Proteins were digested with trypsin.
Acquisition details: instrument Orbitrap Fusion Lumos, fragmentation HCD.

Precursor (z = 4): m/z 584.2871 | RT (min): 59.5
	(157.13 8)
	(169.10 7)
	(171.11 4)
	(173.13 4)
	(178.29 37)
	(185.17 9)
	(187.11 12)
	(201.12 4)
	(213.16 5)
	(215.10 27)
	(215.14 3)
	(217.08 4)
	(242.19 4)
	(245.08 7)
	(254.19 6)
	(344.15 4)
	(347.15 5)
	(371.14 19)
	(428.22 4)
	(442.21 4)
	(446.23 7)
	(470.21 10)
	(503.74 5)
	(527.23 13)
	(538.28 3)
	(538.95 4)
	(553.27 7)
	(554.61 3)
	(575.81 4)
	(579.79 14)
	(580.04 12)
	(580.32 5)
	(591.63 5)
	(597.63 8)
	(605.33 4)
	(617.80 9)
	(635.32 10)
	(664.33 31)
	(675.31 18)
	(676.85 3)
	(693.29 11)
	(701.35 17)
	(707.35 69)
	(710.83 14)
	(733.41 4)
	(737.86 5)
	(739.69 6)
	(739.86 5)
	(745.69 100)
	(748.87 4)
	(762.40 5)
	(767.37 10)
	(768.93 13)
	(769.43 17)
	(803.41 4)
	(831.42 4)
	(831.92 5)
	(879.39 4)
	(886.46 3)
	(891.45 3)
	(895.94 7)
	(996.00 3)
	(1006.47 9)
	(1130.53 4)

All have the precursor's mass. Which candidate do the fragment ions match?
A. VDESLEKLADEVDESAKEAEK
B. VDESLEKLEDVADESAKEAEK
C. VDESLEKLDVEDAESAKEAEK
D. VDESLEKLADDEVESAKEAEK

VDESLEKLADEVDESAKEAEK, listed as A. b and y ions matched: 21 for A, 19 for B, 16 for C and 18 for D.

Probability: 99%
Fragment matches:
762.40,y7+
891.45,y8+ +E
446.23,y8++
1006.47,y9+ +D
503.74,y9++
553.27,y10++ +V
617.80,y11++ +E
675.31,y12++ +D
710.83,y13++ +A
767.37,y14++ +L
831.42,y15++ +K
554.61,y15+++
895.94,y16++ +E
597.63,y16+++
635.32,y17+++ +L
996.00,y18++ +S
664.33,y18+++
707.35,y19+++ +E
745.69,y20+++ +D
215.10,b2+ +VD
344.15,b3+ +E
187.11,a2+
579.79,parent-H2O++++
580.04,parent-NH3++++
173.13,int SL-CO
201.12,int SL
217.08,int ES
242.19,int KL
245.08,int DE
831.92,y15++ iso1